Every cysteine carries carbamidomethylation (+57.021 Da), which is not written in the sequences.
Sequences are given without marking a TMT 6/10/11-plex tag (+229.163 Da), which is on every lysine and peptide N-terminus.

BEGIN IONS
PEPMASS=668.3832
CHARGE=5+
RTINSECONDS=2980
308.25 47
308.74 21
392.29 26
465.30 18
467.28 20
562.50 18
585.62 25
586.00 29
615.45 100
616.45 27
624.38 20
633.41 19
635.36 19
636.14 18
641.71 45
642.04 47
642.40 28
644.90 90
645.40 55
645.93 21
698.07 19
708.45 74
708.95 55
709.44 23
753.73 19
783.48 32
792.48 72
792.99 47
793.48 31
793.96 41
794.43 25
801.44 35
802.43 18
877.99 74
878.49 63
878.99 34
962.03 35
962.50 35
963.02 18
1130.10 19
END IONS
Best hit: GKAGPPPGPAPGSGPAPAPAPAPAQPAPAAK 0.90
PTMs: only the fixed ones
Elemental formula: C144[13C]12H248N37[15N]3O40
Precursor mass error: -3.6 ppm
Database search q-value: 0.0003
Organism: Bos taurus
Assignments:
- y4++, 308.25
- y6++, 392.29
- y4, 615.45
- y11++, 624.38
- b10++, 644.90
- y13++, 708.45
- y6, 783.48
- y15++, 792.48
- b16++, 877.99
- b18++, 962.03
- b22++, 1130.10

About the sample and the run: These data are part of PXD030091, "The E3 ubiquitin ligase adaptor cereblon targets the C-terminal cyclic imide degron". Organisms in this study: Homo sapiens and Bos taurus. Conditions of this sample: material: eye lens; extract: tryptic peptides, high-pH reversed-phase fraction; fraction: 4. The enzyme used for digestion was trypsin. Run on Orbitrap Fusion Lumos, fragmented with CID. Low-resolution MS/MS; allow 0.5 m/z on fragment masses.